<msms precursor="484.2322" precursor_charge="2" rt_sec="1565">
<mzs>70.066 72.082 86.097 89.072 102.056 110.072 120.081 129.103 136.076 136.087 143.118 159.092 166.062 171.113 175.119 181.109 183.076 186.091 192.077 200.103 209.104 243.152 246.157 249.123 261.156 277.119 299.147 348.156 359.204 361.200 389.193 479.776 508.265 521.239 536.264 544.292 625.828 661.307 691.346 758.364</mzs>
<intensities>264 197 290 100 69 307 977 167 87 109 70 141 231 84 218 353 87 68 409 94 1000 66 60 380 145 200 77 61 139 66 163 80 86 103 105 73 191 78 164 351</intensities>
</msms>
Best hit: FEAVMENK
Probability: 99%
Other possibilities: none
Calculated monoisotopic mass: 966.4481 Da | Error: +1.8 ppm | Bond coverage: 4 of 7 | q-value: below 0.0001 | From protein: Uncharacterized protein (FRAAL6597, Q0RBG6) | Taxon: Frankia alni
Annotated peaks: 120.081: immonium F; 249.123: a2; 277.119: b2; 72.082: immonium V; 129.103: y1-H2O; 691.346: y6; 261.156: y2; 521.239: y4; 102.056: immonium E; 348.156: b3

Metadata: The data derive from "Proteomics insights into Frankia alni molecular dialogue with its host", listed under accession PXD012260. The sample was taken from Frankia alni ACN14a. The proteins were cleaved with trypsin. MS/MS acquired on Q Exactive.